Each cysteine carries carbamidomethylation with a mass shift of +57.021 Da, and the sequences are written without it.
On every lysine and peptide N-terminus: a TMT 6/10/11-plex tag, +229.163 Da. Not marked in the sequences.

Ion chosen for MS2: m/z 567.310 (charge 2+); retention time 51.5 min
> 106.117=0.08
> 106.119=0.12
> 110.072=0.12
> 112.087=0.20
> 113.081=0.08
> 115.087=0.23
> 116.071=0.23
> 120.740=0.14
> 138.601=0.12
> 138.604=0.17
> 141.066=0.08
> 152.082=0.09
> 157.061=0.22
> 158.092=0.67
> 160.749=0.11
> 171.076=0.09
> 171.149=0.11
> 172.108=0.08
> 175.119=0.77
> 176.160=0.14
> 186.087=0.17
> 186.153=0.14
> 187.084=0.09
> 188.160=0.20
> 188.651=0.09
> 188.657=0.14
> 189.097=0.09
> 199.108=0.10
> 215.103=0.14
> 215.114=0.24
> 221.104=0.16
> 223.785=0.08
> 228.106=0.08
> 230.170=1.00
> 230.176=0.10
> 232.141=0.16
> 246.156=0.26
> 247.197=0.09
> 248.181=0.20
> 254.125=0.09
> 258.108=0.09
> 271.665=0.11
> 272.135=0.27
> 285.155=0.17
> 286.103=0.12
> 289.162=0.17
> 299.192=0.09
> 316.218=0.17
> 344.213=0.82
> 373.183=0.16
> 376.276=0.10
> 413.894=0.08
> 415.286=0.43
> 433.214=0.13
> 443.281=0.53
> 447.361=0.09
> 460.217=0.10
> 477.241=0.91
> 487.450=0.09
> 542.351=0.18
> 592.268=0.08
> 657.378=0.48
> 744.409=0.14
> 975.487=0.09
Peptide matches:
- NVVDSTGGR 99%
Molecular formula: C43[13C]4H81N14[15N]O17
Calculated monoisotopic mass: 1132.6039 Da
Explained intensity: 58%
Bond coverage: 8 of 8
From protein: RNA helicase (l(2)37Cb, Q9VIZ3)
Residues: 50-58
Organism: Drosophila melanogaster
Stretches of unproven order: none
Assignments: 230.170 = intact tag, 477.241 = y5, 344.213 = b1, 175.119 = y1, 158.092 = y1-NH3, 443.281 = b2, 657.378 = b4, 415.286 = a2, 272.135 = y3-NH3, 215.114 = y2-NH3, 112.087 = imm(R-NH3), 542.351 = b3, 316.218 = a1, 289.162 = y3, 232.141 = y2, 373.183 = y4-NH3, 215.103 = int. VD, 744.409 = b5, 460.217 = y5-NH3, 592.268 = y6

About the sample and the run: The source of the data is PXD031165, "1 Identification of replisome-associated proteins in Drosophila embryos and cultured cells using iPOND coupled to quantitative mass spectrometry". The biological source of the sample is Drosophila melanogaster. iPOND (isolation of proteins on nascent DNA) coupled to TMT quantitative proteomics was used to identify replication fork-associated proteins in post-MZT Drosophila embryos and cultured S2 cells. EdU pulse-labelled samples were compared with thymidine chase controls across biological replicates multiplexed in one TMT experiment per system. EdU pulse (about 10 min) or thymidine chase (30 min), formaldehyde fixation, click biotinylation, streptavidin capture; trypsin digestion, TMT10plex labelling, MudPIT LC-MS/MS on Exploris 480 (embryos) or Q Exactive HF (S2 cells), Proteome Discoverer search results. Experimental condition: material: whole embryos; time: 3-5 h after egg laying (post-MZT); extract: iPOND streptavidin pull-down of EdU-labelled nascent chromatin; multiplexed conditions: EdU pulse and thymidine chase replicates. Enzyme: trypsin. Fragmentation used: HCD.